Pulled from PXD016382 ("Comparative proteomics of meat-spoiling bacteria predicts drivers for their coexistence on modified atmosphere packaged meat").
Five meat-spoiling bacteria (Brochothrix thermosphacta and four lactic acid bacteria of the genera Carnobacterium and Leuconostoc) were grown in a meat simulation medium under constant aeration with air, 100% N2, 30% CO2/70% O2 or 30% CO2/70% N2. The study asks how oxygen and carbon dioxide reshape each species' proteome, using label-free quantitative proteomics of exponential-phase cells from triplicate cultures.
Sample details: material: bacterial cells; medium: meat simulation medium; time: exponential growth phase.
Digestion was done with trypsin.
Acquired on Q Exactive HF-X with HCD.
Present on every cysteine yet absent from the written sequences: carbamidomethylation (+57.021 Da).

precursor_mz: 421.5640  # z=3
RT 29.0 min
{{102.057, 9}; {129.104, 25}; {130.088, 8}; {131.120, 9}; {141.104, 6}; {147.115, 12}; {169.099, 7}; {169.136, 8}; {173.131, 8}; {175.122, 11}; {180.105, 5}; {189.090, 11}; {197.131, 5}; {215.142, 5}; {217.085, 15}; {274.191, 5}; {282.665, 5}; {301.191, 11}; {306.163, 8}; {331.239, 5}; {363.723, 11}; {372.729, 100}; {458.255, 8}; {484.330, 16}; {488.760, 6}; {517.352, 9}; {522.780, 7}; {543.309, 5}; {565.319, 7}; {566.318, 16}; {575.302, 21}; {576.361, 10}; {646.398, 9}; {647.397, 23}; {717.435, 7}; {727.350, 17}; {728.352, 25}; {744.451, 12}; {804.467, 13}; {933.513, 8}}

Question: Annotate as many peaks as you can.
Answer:
| m/z | ion |
|---|---|
| 102.06 | imm E |
| 129.10 | y(1)-H2O+ |
| 130.09 | y(1)-NH3+ |
| 147.12 | y(1)+ |
| 173.13 | a(2)+ |
| 458.26 | y(8)-H2O++ |
| 517.35 | y(4)+ |
| 522.78 | y(9)-H2O++ |
| 575.30 | y(10)++ |
| 646.40 | y(5)+ |
| 717.44 | y(6)+ |
| 804.47 | y(7)+ |
| 933.51 | y(8)+ |

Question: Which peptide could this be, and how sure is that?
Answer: LSEESAETLRK
Estimated confidence: 0.99
Close rivals: none
Probably mixed in: VPAFKPGK, 2+, precursor 422.26. Ions: b(2)+ 197.13, y(3)+ 301.19, y(5)+ 576.36, y(6)+ 647.40, y(7)+ 744.45